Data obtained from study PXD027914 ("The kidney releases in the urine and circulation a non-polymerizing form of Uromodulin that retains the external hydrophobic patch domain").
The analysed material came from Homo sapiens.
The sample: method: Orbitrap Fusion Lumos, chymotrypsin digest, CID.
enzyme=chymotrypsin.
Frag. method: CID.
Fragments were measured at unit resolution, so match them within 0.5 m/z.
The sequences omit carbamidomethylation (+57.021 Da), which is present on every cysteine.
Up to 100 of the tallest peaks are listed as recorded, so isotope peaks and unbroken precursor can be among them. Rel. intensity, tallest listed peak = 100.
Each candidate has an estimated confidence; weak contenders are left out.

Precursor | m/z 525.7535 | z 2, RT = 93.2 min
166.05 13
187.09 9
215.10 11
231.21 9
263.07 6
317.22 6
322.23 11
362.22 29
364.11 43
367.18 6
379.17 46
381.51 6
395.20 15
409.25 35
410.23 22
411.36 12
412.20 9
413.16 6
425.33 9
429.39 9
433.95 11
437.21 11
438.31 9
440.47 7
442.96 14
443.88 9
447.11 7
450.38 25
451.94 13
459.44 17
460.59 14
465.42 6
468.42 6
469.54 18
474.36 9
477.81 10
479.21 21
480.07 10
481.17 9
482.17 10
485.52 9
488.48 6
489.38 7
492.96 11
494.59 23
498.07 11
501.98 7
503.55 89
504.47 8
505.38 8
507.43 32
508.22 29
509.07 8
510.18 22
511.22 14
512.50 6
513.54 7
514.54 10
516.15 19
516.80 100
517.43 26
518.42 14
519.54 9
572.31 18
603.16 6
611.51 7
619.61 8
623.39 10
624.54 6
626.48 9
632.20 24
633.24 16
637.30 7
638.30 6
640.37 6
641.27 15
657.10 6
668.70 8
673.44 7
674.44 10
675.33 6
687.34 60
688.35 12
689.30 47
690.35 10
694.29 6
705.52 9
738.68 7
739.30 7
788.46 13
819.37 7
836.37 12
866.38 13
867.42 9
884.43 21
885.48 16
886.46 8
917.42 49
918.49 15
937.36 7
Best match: TIFPLDTED
How sure: 0.99
Formula: C47H71N9O18 | Cleavages seen: 6 of 8 | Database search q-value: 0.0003 | Protein's organism: Homo sapiens | Precursor neutral mass: 1049.492 Da | Residues the ladder does not order: T1-I2, P4-L5
Peak assignments: {"263.07": "y2", "364.11": "y3", "479.21": "y4", "689.30": "y6", "836.37": "y7", "215.10": "b2", "362.22": "b3", "572.31": "b5", "687.34": "b6", "788.46": "b7", "917.42": "b8", "187.09": "a2", "516.80": "precursor-H2O²⁺", "688.35": "b6 13C", "690.35": "y6 13C", "918.49": "b8 13C"}